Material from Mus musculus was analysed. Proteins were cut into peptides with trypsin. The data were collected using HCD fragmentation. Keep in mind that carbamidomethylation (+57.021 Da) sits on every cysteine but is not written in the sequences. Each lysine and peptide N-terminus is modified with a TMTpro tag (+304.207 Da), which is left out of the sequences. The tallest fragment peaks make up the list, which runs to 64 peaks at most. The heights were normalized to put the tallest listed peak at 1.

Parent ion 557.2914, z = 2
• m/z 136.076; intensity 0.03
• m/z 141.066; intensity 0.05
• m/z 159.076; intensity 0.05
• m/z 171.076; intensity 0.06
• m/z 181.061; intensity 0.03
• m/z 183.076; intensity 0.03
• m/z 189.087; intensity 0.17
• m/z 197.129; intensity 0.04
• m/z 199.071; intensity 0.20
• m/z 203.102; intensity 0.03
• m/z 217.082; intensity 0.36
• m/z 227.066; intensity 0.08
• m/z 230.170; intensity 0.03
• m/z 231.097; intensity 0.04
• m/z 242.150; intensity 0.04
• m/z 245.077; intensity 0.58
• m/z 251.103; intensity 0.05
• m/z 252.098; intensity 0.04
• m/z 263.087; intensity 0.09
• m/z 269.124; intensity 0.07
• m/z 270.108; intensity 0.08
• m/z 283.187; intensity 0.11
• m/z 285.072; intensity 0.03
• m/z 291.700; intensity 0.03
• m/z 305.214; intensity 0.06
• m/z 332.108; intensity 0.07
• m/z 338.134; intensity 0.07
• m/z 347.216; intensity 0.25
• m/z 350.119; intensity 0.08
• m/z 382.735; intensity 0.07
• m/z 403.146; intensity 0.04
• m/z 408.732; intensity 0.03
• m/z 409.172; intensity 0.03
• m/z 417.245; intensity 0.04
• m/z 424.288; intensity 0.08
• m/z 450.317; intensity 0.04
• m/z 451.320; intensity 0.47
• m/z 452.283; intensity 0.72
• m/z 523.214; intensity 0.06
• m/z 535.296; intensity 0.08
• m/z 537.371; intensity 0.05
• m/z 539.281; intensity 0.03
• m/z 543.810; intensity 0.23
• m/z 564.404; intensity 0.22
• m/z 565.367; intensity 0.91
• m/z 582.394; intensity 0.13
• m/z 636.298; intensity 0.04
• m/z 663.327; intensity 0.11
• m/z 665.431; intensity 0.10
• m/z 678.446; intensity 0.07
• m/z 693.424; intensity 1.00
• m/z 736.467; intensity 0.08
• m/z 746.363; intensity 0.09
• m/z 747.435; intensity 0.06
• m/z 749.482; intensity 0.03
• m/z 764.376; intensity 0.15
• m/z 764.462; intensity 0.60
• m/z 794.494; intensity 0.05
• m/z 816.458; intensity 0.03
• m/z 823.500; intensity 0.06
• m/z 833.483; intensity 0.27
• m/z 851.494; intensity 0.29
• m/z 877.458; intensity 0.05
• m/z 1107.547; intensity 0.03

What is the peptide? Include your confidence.
1. FLQASED, probability 98%

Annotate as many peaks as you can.
263.09 y2
350.12 y3
452.28 b1
565.37 b2
693.42 b3
764.46 b4
851.49 b5
245.08 y2-H2O
332.11 y3-H2O
403.15 y4-H2O
747.44 b4-NH3
833.48 b5-H2O
424.29 a1
537.37 a2
665.43 a3
736.47 a4
823.50 a5
141.07 int AS-H2O
159.08 int AS
189.09 int SE-CO
199.07 int SE-H2O
217.08 int SE
242.15 int LQ
305.21 intact tag